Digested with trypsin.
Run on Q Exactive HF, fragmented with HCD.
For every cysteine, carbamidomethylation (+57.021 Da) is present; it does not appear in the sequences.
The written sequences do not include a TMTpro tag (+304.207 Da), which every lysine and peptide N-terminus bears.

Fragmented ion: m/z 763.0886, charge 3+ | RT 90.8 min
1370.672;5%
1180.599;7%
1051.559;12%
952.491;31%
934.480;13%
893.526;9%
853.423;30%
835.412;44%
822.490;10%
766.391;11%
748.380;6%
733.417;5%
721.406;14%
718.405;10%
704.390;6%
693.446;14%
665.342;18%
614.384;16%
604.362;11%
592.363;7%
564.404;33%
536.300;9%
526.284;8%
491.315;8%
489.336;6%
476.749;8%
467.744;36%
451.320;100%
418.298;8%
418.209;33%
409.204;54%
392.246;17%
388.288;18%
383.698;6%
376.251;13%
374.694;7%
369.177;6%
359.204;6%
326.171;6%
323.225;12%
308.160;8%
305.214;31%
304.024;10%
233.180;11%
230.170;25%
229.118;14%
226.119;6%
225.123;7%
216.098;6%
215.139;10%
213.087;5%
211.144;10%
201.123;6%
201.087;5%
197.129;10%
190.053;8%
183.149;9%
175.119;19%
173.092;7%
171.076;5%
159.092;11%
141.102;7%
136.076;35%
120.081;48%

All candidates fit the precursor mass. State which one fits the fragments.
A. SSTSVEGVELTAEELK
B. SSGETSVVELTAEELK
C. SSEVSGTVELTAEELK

Option: B; peptide: SSGETSVVELTAEELK. Number of matched b and y ions: 9 for A, 13 for B and 9 for C.

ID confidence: confident
Peak labels:
451.320 → y1
564.404 → y2
693.446 → y3
822.490 → y4
893.526 → y5
392.246 → b1
536.300 → b3
665.342 → b4
766.391 → b5
853.423 → b6
952.491 → b7
1051.559 → b8
1180.599 → b9
748.380 → b5-H2O
835.412 → b6-H2O
934.480 → b7-H2O
305.214 → whole tag